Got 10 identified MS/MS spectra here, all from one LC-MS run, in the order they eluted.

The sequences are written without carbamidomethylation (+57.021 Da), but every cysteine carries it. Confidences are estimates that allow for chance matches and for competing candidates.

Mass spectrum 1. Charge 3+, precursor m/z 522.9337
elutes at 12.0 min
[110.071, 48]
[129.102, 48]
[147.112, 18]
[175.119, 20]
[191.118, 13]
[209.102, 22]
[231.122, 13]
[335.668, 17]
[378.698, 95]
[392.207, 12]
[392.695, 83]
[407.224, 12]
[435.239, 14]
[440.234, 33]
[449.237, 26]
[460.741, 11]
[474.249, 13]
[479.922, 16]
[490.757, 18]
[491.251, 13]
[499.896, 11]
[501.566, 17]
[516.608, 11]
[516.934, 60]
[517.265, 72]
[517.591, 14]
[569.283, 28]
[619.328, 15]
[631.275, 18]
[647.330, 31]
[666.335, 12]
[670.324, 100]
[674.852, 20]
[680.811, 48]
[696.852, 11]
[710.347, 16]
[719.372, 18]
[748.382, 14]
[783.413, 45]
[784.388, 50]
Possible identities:
* AFNRSAHLTEHQR | 0.99
Intensity explained: 67%
Fragment assignments:
175.119: y_1
440.234: y_3
569.283: y_4
670.324: y_5
335.668: y_5++
783.413: y_6
392.207: y_6++
460.741: y_7++
674.852: y_11++
748.382: y_12++
647.330: b_6
784.388: b_7
392.695: b_7++
449.237: b_8++
696.852: b_12++
666.335: y_11-NH3++
490.757: b_9-H2O++
491.251: b_9-NH3++
191.118: a_2
619.328: a_6
516.934: precursor-H2O+++
517.265: precursor-NH3+++
209.102: internal AH
110.071: imm(H)

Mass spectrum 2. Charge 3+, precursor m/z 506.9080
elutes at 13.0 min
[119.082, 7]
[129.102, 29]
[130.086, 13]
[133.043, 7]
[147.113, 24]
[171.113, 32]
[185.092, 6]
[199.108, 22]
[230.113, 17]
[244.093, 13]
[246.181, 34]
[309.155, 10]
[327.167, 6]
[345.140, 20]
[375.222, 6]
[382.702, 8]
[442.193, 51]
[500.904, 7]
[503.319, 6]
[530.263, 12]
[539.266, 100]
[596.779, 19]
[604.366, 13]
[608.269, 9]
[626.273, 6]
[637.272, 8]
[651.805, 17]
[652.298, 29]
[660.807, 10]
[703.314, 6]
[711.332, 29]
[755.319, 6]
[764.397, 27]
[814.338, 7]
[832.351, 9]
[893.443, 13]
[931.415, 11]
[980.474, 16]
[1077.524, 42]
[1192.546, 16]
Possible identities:
* PTQDPSECTKEVK | 0.99
Intensity explained: 94%
Fragment assignments:
147.113: y_1
246.181: y_2
375.222: y_3
503.319: y_4
604.366: y_5
764.397: y_6
382.702: y_6++
893.443: y_7
980.474: y_8
1077.524: y_9
539.266: y_9++
1192.546: y_10
596.779: y_10++
660.807: y_11++
711.332: y_12++
199.108: b_2
327.167: b_3
442.193: b_4
626.273: b_6
755.319: b_7
637.272: b_11++
129.102: y_1-H2O
130.086: y_1-NH3
530.263: y_9-H2O++
651.805: y_11-H2O++
652.298: y_11-NH3++
309.155: b_3-H2O
608.269: b_6-H2O
171.113: a_2
500.904: precursor-H2O+++
185.092: internal PS
230.113: internal TQ
244.093: internal QD
345.140: internal TQD
133.043: imm(C(cam))

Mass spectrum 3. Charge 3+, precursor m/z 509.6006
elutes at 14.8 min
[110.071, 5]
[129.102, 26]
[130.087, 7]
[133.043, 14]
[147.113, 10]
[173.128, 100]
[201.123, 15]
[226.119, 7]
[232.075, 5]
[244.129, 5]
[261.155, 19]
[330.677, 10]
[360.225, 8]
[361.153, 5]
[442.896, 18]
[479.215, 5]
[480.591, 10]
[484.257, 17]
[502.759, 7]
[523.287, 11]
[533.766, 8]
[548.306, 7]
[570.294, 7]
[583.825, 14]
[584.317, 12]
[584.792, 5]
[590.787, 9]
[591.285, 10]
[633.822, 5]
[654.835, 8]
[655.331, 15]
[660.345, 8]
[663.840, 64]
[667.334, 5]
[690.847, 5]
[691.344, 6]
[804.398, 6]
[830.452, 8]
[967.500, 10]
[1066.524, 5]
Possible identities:
* SLCAKHGLHYVNK | 0.99
Intensity explained: 81%
Fragment assignments:
147.113: y_1
261.155: y_2
360.225: y_3
523.287: y_4
660.345: y_5
330.677: y_5++
830.452: y_7
484.257: y_8++
548.306: y_9++
583.825: y_10++
663.840: y_11++
442.896: y_11+++
480.591: y_12+++
201.123: b_2
361.153: b_3
502.759: b_9++
633.822: b_11++
690.847: b_12++
129.102: y_1-H2O
130.087: y_1-NH3
244.129: y_2-NH3
655.331: y_11-NH3++
173.128: a_2
232.075: internal CA
110.071: imm(H)
133.043: imm(C(cam))
691.344: b_12++ M+1

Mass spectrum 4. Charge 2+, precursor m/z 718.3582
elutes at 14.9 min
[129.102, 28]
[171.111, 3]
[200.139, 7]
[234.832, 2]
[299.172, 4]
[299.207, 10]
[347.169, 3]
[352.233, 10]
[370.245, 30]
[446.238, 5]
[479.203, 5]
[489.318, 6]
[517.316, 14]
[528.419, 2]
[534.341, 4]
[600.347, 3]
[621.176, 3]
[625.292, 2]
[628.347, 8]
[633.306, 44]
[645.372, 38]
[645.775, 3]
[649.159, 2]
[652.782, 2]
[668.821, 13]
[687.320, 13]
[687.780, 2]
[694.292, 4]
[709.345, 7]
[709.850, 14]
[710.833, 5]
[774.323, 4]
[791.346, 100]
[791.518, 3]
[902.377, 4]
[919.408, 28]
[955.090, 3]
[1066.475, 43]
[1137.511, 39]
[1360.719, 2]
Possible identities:
* VAKAFQPSQGCSR | 0.99
Intensity explained: 83%
Fragment assignments:
479.203: y_4
694.292: y_6
791.346: y_7
919.408: y_8
1066.475: y_9
1137.511: y_10
633.306: y_11++
668.821: y_12++
171.111: b_2
299.207: b_3
370.245: b_4
517.316: b_5
645.372: b_6
774.323: y_7-NH3
902.377: y_8-NH3
352.233: b_4-H2O
628.347: b_6-NH3
489.318: a_5
709.345: precursor-H2O++
709.850: precursor-NH3++
200.139: internal AK
347.169: internal AFQ

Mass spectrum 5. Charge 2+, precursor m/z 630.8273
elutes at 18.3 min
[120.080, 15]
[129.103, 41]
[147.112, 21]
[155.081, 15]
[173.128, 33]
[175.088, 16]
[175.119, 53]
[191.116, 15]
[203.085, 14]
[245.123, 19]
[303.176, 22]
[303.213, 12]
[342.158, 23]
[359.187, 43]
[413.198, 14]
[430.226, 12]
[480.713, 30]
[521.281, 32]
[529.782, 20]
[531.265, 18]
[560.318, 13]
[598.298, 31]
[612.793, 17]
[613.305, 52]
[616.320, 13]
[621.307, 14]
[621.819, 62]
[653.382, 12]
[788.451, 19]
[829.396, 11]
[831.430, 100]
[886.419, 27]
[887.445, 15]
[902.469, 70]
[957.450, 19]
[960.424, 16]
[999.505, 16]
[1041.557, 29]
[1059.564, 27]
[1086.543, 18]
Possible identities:
* AMRAPSSAGGLSR | 0.99
Intensity explained: 57%
Fragment assignments:
175.119: y_1
560.318: y_6
831.430: y_9
902.469: y_10
529.782: y_11++
203.085: b_2
359.187: b_3
430.226: b_4
829.396: b_9
886.419: b_10
999.505: b_11
1086.543: b_12
245.123: y_2-NH3
1041.557: y_11-NH3
521.281: y_11-NH3++
342.158: b_3-NH3
413.198: b_4-NH3
175.088: a_2
621.819: precursor-H2O++

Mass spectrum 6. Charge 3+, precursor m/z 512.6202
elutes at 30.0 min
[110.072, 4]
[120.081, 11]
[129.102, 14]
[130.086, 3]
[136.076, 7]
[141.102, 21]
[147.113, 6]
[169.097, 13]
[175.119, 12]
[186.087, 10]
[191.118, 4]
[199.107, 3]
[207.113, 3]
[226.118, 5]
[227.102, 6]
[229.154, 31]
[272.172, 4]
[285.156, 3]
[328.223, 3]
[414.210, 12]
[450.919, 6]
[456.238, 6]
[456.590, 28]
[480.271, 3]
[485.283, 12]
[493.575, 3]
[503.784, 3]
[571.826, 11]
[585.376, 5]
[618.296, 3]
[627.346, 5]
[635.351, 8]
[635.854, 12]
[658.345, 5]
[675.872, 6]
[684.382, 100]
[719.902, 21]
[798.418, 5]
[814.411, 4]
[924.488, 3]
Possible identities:
* PAPQQCRLPTIVR | 0.99
Intensity explained: 58%
Fragment assignments:
175.119: y_1
585.376: y_5
571.826: y_9++
635.854: y_10++
684.382: y_11++
456.590: y_11+++
719.902: y_12++
480.271: y_12+++
169.097: b_2
627.346: y_10-NH3++
675.872: y_11-NH3++
141.102: a_2
199.107: internal PT
226.118: internal PQ

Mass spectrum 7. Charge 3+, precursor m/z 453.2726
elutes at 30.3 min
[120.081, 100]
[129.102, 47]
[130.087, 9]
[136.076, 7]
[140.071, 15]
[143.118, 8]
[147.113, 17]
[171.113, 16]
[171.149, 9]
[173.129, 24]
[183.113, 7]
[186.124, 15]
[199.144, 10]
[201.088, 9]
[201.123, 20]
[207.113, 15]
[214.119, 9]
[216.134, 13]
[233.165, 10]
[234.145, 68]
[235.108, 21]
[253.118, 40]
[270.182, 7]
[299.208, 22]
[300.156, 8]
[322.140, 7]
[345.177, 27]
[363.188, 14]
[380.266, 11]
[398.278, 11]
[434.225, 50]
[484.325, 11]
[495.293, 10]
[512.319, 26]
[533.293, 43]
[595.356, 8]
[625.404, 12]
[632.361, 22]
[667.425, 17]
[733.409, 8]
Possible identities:
* LGKVNITVVAESK | 0.99
Intensity explained: 70%
Fragment assignments:
147.113: y_1
234.145: y_2
363.188: y_3
434.225: y_4
533.293: y_5
632.361: y_6
733.409: y_7
171.113: b_2
299.208: b_3
398.278: b_4
512.319: b_5
625.404: b_6
129.102: y_1-H2O
130.087: y_1-NH3
216.134: y_2-H2O
345.177: y_3-H2O
380.266: b_4-H2O
495.293: b_5-NH3
143.118: a_2
484.325: a_5
171.149: internal VV-CO
173.129: internal TV-CO
183.113: internal TV-H2O
186.124: internal GK
199.144: internal VV
201.088: internal AE
201.123: internal TV
214.119: internal VN
270.182: internal VVA
300.156: internal VAE

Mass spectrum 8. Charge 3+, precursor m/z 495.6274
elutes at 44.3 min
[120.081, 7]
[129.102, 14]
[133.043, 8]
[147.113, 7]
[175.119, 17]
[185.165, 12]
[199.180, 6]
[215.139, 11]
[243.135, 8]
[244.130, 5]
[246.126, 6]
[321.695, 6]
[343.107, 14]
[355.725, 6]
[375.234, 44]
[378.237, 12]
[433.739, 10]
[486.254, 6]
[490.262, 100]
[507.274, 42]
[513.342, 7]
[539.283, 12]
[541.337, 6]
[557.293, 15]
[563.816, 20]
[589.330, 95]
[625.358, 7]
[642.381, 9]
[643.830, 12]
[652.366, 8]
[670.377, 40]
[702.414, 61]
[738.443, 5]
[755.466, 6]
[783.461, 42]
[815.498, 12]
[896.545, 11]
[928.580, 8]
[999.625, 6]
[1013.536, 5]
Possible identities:
* IEDKALILVDSLR | 0.99
Intensity explained: 71%
Fragment assignments:
175.119: y_1
375.234: y_3
490.262: y_4
589.330: y_5
702.414: y_6
815.498: y_7
928.580: y_8
999.625: y_9
243.135: b_2
486.254: b_4
557.293: b_5
670.377: b_6
783.461: b_7
896.545: b_8
539.283: b_5-H2O
652.366: b_6-H2O
215.139: a_2
642.381: a_6
755.466: a_7
244.130: internal DK

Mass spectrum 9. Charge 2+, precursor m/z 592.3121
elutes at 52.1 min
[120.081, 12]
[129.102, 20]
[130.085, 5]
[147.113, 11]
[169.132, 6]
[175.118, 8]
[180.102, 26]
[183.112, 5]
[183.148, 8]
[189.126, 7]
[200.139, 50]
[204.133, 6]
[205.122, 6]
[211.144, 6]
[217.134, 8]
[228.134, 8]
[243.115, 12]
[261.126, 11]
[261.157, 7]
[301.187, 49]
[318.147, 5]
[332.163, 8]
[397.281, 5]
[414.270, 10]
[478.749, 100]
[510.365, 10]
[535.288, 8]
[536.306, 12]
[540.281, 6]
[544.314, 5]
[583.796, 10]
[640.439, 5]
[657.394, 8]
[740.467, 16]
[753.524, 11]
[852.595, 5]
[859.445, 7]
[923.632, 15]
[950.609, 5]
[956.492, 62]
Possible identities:
* NLPAGRDGAAGGK | 0.99
Intensity explained: 53%
Fragment assignments:
147.113: y_1
204.133: y_2
261.157: y_3
859.445: y_10
956.492: y_11
478.749: y_11++
535.288: y_12++
228.134: b_2
129.102: y_1-H2O
130.085: y_1-NH3
200.139: a_2
583.796: precursor-NH3++
183.148: internal LP-CO
211.144: internal LP

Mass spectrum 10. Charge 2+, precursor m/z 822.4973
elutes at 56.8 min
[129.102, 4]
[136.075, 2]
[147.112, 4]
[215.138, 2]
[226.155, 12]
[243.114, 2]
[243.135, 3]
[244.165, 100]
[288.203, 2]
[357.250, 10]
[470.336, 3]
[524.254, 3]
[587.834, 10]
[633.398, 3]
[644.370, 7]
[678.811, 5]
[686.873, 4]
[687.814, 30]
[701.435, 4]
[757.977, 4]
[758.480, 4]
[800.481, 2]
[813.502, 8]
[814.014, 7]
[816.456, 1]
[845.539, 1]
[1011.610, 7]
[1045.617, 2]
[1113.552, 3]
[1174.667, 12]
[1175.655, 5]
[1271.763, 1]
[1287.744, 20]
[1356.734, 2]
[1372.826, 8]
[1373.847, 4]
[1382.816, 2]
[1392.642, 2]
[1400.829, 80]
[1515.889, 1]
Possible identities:
* ELITWRVLYLLPK | 0.99
Intensity explained: 78%
Fragment assignments:
147.112: y_1
244.165: y_2
357.250: y_3
470.336: y_4
633.398: y_5
701.435: y_11++
757.977: y_12++
243.135: b_2
1011.610: b_8
1174.667: b_9
587.834: b_9++
1287.744: b_10
644.370: b_10++
1400.829: b_11
129.102: y_1-H2O
226.155: y_2-H2O
1271.763: y_10-NH3
1382.816: b_11-H2O
215.138: a_2
813.502: precursor-H2O++
136.075: imm(Y)
758.480: y_12++ M+1

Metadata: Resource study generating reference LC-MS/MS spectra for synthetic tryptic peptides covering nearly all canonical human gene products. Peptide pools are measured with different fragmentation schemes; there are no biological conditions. Experimental condition: run type: standard. The spectra were recorded with HCD fragmentation. The peptides are synthetic standards.